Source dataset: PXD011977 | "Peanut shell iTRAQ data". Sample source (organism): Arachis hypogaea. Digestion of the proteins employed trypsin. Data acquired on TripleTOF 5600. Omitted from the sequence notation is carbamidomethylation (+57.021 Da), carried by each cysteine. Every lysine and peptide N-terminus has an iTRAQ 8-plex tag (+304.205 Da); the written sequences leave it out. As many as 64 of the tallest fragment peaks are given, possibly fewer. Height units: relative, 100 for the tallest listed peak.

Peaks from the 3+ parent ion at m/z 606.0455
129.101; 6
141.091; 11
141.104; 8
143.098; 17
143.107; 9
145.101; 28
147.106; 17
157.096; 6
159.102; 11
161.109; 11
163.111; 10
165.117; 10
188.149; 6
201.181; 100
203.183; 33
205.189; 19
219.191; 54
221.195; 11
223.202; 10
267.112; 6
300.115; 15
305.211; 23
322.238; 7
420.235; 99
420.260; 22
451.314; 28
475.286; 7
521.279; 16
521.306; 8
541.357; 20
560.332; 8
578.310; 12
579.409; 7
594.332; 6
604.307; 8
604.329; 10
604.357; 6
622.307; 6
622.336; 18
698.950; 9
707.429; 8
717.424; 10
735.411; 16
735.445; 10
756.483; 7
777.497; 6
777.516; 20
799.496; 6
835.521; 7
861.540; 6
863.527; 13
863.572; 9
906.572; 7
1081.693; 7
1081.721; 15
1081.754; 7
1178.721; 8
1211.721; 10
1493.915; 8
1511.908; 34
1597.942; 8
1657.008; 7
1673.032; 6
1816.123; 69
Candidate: N(deam)TTIPTKK
Reliability: very high
Theoretical neutral mass: 1815.1234 Da; Explained intensity: 32%; Residues whose order the peaks leave open: P5-K7
Fragment matches: 305.21 [intact tag], 420.24 [b1], 451.31 [y1], 521.28 [b2], 541.36 [y4++], 594.33 [a3], 604.33 [b3-H2O], 622.34 [b3], 698.95 [y7++], 735.41 [b4], 1081.72 [y4], 1816.12 [precursor]